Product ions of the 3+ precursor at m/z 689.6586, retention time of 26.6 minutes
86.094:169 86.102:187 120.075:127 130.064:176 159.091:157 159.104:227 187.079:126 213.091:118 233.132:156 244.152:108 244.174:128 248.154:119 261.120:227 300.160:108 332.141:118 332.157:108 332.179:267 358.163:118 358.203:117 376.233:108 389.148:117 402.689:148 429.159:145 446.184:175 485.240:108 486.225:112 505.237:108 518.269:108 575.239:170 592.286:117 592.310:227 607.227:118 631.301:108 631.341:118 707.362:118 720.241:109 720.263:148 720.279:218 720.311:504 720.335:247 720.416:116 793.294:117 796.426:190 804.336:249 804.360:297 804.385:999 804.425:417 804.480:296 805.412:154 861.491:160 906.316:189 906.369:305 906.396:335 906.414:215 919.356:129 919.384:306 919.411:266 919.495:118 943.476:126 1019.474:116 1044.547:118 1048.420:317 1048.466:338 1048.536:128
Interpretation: IC(cam)DPYAWLEDPDSEQTK [99%]
Elemental formula: C90H131N21O33S | Theoretical neutral mass: 2065.8939 Da | Mass error: +29.0 ppm | Bonds covered: 10 of 16 | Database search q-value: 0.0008
Peak labels:
86.094 169 imm. L/I
86.102 187 n/a
120.075 127 n/a
130.064 176 n/a
159.091 157 imm. W
159.104 227 n/a
187.079 126 n/a
213.091 118 n/a
233.132 156 n/a
244.152 108 n/a
244.174 128 n/a
248.154 119 y2
261.120 227 n/a
300.160 108 n/a
332.141 118 n/a
332.157 108 n/a
332.179 267 n/a
358.163 118 int(LED)
358.203 117 y3-H2O
376.233 108 y3
389.148 117 b3
402.689 148 y7 2+
429.159 145 int(PDSE)
446.184 175 n/a
485.240 108 n/a
486.225 112 b4
505.237 108 n/a
518.269 108 n/a
575.239 170 n/a
592.286 117 y5
592.310 227 n/a
607.227 118 n/a
631.301 108 n/a
631.341 118 n/a
707.362 118 n/a
720.241 109 n/a
720.263 148 n/a
720.279 218 n/a
720.311 504 b6
720.335 247 n/a
720.416 116 n/a
793.294 117 n/a
796.426 190 n/a
804.336 249 n/a
804.360 297 n/a
804.385 999 y7
804.425 417 n/a
804.480 296 n/a
805.412 154 n/a
861.491 160 n/a
906.316 189 n/a
906.369 305 b7
906.396 335 n/a
906.414 215 n/a
919.356 129 n/a
919.384 306 n/a
919.411 266 y8
919.495 118 n/a
943.476 126 n/a
1019.474 116 b8
1044.547 118 n/a
1048.420 317 n/a
1048.466 338 y9
1048.536 128 n/a

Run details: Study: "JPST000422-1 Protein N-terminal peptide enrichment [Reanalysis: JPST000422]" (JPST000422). HEK293T lysate in PTS buffer, TrypN digestion, SDB StageTip desalting; SCX HPLC (BioIEX) KCl gradient at pH 2.6, 1-min fractions; C18 nanoLC-MS/MS on Orbitrap Fusion Lumos, HCD top10. The sample: run type: fraction series; organism: Homo sapiens; strain: HEK293T; material: cells; extract: TrypN digest, SCX salt gradient fractionation; fraction: SCX fraction 17. The protein sample was treated with trypsin for digestion. Which instrument? Orbitrap Fusion Lumos.